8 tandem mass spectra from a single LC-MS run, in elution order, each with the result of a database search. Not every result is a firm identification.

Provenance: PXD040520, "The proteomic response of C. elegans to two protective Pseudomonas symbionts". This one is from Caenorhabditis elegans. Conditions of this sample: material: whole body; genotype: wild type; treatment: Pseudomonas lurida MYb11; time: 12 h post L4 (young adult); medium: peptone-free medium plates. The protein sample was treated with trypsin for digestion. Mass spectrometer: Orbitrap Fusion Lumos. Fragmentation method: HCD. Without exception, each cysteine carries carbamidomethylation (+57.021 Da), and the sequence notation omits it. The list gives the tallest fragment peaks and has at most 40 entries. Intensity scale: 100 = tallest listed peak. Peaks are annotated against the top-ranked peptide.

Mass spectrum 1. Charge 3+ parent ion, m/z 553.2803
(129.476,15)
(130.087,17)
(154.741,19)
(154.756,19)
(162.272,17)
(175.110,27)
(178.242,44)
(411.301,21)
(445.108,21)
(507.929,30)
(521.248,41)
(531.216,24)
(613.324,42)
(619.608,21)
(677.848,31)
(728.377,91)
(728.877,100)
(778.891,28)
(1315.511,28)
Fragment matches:
y11^2+ 613.324
y12^2+ +E 677.848
y13^2+ +T 728.377
y14^2+ +T 778.891
a2 175.110
y13^2+ 13C 728.877
Putative peptide: TTTETRPQQNTGAPR [probable, 90%]
Mods: none | Mass error: +0.7 ppm | Explained intensity: 50%

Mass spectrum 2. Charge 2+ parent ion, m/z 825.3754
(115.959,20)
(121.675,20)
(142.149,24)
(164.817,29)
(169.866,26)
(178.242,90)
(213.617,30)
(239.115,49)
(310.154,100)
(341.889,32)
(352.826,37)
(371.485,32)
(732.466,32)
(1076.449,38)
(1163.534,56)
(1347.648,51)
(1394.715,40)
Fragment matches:
b2 +TH 239.115
b3 +A 310.154
Putative peptide: THAITQETDTETM[Oxidation]R [possible, 60%]

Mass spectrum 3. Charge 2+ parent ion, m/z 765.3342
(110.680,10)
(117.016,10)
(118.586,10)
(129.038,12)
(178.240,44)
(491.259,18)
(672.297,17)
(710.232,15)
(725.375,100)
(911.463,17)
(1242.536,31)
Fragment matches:
y4 491.259
y6 +PH 725.375
y11 1242.536
y12^2+ +T 672.297
Putative peptide: WTDTDADPHNTTR [probable, 90%]
Mods: none | Mass error: -0.3 ppm | Explained intensity: 58%

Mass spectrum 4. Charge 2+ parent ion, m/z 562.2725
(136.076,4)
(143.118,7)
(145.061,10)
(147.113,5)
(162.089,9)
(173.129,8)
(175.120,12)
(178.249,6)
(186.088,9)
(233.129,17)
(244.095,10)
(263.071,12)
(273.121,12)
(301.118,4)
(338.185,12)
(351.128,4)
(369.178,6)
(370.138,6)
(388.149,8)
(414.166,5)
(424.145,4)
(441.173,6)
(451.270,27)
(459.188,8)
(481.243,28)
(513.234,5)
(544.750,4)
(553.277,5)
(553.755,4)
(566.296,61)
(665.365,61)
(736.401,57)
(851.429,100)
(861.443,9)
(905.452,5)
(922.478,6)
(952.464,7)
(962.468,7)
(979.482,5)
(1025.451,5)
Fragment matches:
y1 +R 175.120
y2 +Y 338.185
y3 +L 451.270
y4 +D 566.296
y5 +V 665.365
y6 +A 736.401
y7 +D 851.429
y8 +Q 979.482
b2 +SG 145.061
b3 +Q 273.121
b4 +D 388.149
b5 +A 459.188
y8-NH3 962.468
y8-H2O^2+ 481.243
b4-H2O 370.138
b5-H2O 441.173
prec-H2O^2+ 553.277
prec-NH3^2+ 553.755
GQ internal 186.088
QD internal 244.095
GQD internal 301.118
Y immonium 136.076
Putative peptide: SGQDAVDLYR [confident, 99%]
Mods: none | Mass error: -0.1 ppm | Explained intensity: 79%

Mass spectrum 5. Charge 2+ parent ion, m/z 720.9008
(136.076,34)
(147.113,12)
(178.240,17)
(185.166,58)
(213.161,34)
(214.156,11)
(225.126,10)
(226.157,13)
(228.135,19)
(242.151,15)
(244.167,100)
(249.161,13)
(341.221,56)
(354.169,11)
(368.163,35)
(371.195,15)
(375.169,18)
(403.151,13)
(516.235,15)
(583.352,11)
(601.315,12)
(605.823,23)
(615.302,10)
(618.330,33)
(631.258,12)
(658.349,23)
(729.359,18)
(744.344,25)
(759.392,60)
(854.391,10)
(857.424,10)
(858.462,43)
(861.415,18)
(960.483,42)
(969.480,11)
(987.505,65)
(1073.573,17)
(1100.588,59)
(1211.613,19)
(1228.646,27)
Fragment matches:
y1 +K 147.113
y2 +P 244.167
y6 658.349
y7 +T 759.392
y8 +V 858.462
y9 +E 987.505
y10 +L 1100.588
y11 +Q 1228.646
b2 +IV 213.161
b3 +Q 341.221
b5 +LE 583.352
y2-H2O 226.157
y7-H2O^2+ 371.195
y11-NH3 1211.613
y11-H2O^2+ 605.823
a2 185.166
QL-CO internal 214.156
VQ internal 228.135
QL internal 242.151
TGDE internal 403.151
Putative peptide: IVQLEVTGDEIPK [confident, 99%]
Mods: none | Mass error: -0.1 ppm | Explained intensity: 65%
Apparently also in the isolation window: GFYIVDQPYNPK [z=2] - b3 368.163, y5 618.330, y7 861.415, y8 960.483, y9 1073.573

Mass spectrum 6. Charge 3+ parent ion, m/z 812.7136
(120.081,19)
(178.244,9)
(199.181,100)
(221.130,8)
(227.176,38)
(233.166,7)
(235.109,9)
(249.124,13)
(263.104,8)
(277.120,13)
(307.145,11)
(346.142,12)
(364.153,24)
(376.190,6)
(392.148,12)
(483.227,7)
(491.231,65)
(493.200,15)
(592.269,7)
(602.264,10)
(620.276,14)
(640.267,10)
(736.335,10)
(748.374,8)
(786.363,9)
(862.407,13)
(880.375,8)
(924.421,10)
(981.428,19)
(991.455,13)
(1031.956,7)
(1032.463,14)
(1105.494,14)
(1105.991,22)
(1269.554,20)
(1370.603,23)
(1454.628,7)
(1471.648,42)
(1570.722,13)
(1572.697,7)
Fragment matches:
y2 +CK 307.145
y4 +PS 491.231
y5 +E 620.276
y6 +K 748.374
y7 +N 862.407
y8 +E 991.455
y10 +YD 1269.554
y11 +T 1370.603
y12 +T 1471.648
y12^2+ 736.335
y13 +V 1570.722
y16^2+ +DFE 981.428
y17^2+ +T 1031.956
y18^2+ +F 1105.494
b2 +II 227.176
y5-H2O 602.264
y12-NH3 1454.628
a2 199.181
FT-CO internal 221.130
DF-CO internal 235.109
FT internal 249.124
DF internal 263.104
FE internal 277.120
FTD-H2O internal 346.142
FTD internal 364.153
FEV internal 376.190
DFE internal 392.148
TDFE internal 493.200
F immonium 120.081
y17^2+ 13C 1032.463
y18^2+ 13C 1105.991
Putative peptide: IIFTDFEVTTYDENKEPSCK [confident, 99%]
Mods: only the fixed ones | Mass error: -0.5 ppm | Explained intensity: 89%

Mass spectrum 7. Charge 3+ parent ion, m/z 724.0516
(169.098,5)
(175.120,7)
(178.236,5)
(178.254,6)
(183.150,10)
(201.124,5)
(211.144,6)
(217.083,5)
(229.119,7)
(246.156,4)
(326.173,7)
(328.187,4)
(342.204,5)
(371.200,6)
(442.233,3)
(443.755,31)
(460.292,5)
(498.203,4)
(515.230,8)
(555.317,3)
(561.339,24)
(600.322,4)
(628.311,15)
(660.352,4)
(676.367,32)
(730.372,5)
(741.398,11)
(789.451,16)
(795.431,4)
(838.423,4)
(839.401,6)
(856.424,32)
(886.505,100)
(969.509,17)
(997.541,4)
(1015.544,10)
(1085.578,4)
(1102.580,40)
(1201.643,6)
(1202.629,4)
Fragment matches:
y1 +R 175.120
y2 +A 246.156
y4 +TI 460.292
y5 +T 561.339
y6 +D 676.367
y7 +L 789.451
y8 +P 886.505
y8^2+ 443.755
y9 +E 1015.544
y10 +S 1102.580
y11 +V 1201.643
b4 515.230
b5 +L 628.311
b6 +I 741.398
b7 +D 856.424
b8 +L 969.509
y9-H2O 997.541
b4-NH3 498.203
b7-NH3 839.401
prec^2+ 1085.578
PL-CO internal 183.150
ID-CO internal 201.124
PL internal 211.144
SE internal 217.083
ID internal 229.119
PLD internal 326.173
DLV internal 328.187
LID internal 342.204
AEQL internal 442.233
Putative peptide: WAEQLIDLVSEPLDTTIAR [confident, 99%]
Mods: none | Mass error: +0.6 ppm | Explained intensity: 90%

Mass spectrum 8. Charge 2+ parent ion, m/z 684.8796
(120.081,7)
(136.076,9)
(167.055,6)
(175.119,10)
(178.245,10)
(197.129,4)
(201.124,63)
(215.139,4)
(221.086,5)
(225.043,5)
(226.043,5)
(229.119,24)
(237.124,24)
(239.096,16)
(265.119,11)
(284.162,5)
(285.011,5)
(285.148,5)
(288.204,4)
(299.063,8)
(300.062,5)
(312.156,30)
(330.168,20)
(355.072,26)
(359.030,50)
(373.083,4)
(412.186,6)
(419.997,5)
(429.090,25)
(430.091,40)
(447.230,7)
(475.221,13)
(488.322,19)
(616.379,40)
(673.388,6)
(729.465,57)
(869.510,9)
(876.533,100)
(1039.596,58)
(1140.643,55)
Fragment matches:
y1 +R 175.119
y2 +L 288.204
y4 +SL 488.322
y5 +Q 616.379
y6 +I 729.465
y7 +F 876.533
y8 +Y 1039.596
y9 +T 1140.643
b2 +DI 229.119
b3 +T 330.168
b3-H2O 312.156
b4-H2O 475.221
a2 201.124
IT-H2O internal 197.129
IT internal 215.139
TY-CO internal 237.124
TY internal 265.119
TYF internal 412.186
F immonium 120.081
Y immonium 136.076
Putative peptide: DITYFIQSLLR [confident, 99%]
Mods: none | Mass error: -0.2 ppm | Explained intensity: 69%